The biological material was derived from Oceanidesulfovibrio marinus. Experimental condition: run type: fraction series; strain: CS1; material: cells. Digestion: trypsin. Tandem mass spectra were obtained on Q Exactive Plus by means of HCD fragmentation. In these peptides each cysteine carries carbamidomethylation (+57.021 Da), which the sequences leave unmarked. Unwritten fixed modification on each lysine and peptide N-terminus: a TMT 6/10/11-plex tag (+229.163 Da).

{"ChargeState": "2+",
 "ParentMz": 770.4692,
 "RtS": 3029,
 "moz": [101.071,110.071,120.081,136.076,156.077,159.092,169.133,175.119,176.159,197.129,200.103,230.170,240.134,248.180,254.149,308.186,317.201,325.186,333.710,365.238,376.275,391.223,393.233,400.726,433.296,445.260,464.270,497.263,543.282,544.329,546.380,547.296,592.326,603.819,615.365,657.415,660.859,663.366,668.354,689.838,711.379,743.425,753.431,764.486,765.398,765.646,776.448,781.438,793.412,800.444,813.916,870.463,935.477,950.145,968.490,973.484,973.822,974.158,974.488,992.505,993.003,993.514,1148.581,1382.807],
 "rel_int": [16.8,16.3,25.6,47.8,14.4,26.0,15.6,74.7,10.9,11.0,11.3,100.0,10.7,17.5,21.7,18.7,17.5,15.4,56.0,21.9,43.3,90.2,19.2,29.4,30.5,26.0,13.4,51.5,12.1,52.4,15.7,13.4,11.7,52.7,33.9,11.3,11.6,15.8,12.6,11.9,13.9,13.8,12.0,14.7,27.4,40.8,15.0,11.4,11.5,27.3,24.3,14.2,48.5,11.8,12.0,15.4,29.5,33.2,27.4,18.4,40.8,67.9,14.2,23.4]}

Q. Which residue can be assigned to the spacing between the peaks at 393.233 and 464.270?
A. The gap comes to 71.037. The residue that fits is alanine (A), residue mass 71.037.

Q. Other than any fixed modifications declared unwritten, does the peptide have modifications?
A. No, nothing to report.

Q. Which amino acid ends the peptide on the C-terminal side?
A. Lysine, i.e. K.

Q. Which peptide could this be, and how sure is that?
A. YAQALFALGK
Assignment confidence: almost certain, 99%
Other possibilities: none found

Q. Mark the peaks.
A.
| m/z | ion |
|---|---|
| 376.275 | y1 |
| 433.296 | y2 |
| 546.380 | y3 |
| 764.486 | y5 |
| 393.233 | b1 |
| 464.270 | b2 |
| 592.326 | b3 |
| 663.366 | b4 |
| 776.448 | b5 |
| 365.238 | a1 |
| 101.071 | imm Q |
| 120.081 | imm F |
| 136.076 | imm Y |
| 230.170 | tag ion |

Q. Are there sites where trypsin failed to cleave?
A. None present.